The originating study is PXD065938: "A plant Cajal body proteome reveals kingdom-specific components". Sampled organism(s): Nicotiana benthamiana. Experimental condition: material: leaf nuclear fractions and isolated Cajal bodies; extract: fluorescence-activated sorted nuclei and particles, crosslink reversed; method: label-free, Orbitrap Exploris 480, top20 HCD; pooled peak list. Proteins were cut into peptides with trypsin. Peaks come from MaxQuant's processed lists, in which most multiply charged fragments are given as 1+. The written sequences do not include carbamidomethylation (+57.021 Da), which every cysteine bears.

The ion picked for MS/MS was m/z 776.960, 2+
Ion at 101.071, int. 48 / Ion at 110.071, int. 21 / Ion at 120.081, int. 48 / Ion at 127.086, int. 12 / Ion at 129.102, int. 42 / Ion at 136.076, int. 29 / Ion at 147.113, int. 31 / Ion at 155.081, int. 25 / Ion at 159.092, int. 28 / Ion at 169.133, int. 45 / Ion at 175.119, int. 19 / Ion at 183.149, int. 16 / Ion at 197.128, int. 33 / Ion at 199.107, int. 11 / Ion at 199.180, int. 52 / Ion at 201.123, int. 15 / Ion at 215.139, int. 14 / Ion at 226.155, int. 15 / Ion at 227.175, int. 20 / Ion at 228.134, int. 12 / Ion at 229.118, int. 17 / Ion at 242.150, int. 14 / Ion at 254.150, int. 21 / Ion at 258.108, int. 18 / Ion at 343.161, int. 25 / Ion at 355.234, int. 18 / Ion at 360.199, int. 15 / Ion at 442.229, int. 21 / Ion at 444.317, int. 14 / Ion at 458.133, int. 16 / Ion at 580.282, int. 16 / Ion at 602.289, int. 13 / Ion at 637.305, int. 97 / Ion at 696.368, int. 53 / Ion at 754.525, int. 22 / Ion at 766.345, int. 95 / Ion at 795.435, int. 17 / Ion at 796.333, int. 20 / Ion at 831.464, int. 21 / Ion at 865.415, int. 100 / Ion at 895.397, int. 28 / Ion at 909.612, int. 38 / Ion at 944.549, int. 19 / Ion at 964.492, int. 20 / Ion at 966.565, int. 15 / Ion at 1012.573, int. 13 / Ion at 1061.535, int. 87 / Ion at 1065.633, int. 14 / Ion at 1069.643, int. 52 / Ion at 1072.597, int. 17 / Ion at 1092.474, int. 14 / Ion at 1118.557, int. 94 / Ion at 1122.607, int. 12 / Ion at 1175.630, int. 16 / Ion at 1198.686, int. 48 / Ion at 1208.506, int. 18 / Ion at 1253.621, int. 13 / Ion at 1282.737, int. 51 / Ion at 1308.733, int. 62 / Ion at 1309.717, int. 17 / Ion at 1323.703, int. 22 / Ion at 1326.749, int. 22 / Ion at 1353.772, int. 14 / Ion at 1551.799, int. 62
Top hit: LIQECGVPVILALK (very likely)
Chemical formula: C71H125N17O19S; Intensity explained: 24%; Cleavages seen: 6 of 13; Precursor neutral mass: 1551.905 Da; Residues whose order the peaks leave open: G6-I10, L11-L13
Labelled peaks: 147.113 (y1); 444.317 (y4); 909.612 (y9); 1069.643 (y10); 1198.686 (y11); 1326.749 (y12); 227.175 (b2); 355.234 (b3); 129.102 (y1-H2O); 1308.733 (y12-H2O); 1309.717 (y12-NH3); 199.180 (a2); 101.071 (immonium Q)